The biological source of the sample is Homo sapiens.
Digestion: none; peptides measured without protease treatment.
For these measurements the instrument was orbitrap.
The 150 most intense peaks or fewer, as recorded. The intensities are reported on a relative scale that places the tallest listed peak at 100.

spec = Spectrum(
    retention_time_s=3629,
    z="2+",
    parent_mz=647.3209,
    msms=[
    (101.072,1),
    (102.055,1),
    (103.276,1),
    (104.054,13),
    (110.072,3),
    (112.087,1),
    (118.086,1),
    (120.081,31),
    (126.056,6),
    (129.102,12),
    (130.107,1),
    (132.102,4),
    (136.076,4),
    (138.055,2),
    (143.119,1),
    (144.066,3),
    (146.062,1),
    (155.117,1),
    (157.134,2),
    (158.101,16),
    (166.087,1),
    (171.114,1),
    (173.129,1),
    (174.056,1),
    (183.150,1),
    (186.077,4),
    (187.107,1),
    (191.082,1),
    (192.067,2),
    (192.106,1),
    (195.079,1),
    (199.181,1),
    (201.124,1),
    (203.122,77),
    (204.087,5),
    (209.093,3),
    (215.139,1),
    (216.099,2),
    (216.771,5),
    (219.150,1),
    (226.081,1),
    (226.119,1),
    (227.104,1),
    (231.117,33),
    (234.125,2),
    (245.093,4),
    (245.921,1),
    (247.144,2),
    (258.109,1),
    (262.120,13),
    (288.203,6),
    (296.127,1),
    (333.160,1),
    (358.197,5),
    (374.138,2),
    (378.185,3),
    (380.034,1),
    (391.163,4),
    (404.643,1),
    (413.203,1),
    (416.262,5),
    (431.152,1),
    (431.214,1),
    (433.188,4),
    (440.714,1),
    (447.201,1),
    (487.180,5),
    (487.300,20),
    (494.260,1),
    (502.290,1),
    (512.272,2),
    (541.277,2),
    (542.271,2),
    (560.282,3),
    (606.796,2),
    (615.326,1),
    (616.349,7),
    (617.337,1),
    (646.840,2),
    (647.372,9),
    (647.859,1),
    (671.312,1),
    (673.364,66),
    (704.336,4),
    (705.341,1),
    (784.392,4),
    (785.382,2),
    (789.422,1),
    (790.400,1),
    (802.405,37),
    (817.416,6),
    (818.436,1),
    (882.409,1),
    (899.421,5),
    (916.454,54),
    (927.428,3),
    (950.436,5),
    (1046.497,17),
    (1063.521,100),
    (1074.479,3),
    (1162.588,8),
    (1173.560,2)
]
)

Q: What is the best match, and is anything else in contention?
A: MVFNEGEAQRL
Estimated probability: 99%

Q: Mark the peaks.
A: Q immonium = 101.072, E immonium = 102.055, M immonium = 104.054, R-NH3 immonium = 112.087, F immonium = 120.081, y1 = 132.102, a2 = 203.122, int. VF-CO = 219.150, b2 = 231.117, int. FN-CO = 234.125, int. VF = 247.144, int. GEA = 258.109, int. FN = 262.120, y2 = 288.203, b3 = 378.185, int. FNE = 391.163, y3 = 416.262, y4 = 487.300, y5 = 616.349, y6 = 673.364, y7-H2O = 784.392, y7-NH3 = 785.382, y7 = 802.405, y8-NH3 = 899.421, y8 = 916.454, y9-NH3 = 1046.497, y9 = 1063.521, y10 = 1162.588

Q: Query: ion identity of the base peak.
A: m/z 1063.521 = y9; the last 9 residues (FNEGEAQRL), charge 1+.

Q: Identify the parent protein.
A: Ribosome-binding protein 1 (RRBP1, Q9P2E9), residues 660 to 670.

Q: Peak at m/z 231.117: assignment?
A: The peak at m/z 231.117 is b2: the first 2 residues (MV), charge 1+.